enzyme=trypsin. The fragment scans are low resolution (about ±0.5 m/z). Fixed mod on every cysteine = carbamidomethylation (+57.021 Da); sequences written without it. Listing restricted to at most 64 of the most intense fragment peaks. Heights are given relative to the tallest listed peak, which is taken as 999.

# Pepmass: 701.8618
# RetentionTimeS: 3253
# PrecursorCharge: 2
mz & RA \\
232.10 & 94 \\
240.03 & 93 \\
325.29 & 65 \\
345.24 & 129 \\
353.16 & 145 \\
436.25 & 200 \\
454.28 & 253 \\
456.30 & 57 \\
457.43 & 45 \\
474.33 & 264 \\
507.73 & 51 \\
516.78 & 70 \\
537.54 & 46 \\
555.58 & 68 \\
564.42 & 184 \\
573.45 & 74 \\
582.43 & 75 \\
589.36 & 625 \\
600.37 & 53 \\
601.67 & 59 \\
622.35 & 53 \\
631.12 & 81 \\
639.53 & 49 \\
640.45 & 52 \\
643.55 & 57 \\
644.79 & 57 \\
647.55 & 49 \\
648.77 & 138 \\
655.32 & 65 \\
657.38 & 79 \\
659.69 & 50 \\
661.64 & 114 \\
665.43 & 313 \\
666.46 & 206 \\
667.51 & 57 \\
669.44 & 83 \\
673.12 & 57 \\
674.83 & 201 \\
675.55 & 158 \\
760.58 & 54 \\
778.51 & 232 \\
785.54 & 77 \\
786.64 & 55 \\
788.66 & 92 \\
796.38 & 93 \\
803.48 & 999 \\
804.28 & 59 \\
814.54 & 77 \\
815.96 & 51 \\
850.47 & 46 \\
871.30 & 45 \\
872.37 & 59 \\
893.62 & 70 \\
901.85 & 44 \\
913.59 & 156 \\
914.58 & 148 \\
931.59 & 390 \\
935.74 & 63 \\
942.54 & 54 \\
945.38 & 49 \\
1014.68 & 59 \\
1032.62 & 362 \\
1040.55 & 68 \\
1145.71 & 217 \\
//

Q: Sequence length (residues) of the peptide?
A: 12 residues long.

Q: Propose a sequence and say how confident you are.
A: EQLTQTLDELGR [99%]

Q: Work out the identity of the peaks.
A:
m/z 232.10: y2
m/z 240.03: b2-18
m/z 345.24: y3
m/z 353.16: b3-18
m/z 454.28: b4-18
m/z 456.30: y4-18
m/z 474.33: y4
m/z 564.42: y10-18^2
m/z 573.45: y10^2
m/z 582.43: b5-18
m/z 589.36: y5
m/z 600.37: b5
m/z 785.54: y7-18
m/z 803.48: y7
m/z 814.54: b7
m/z 913.59: y8-18
m/z 931.59: y8
m/z 1014.68: y9-18
m/z 1032.62: y9
m/z 1040.55: b9-18
m/z 1145.71: y10

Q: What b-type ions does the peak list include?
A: b5 and b7.

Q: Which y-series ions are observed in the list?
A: y2, y3, y4, y5, y7, y8, y9 and y10.

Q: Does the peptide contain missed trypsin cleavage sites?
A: None were missed.

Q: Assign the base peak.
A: The signal at m/z 803.48 is annotated y7: the last 7 residues (TLDELGR), charge 1+.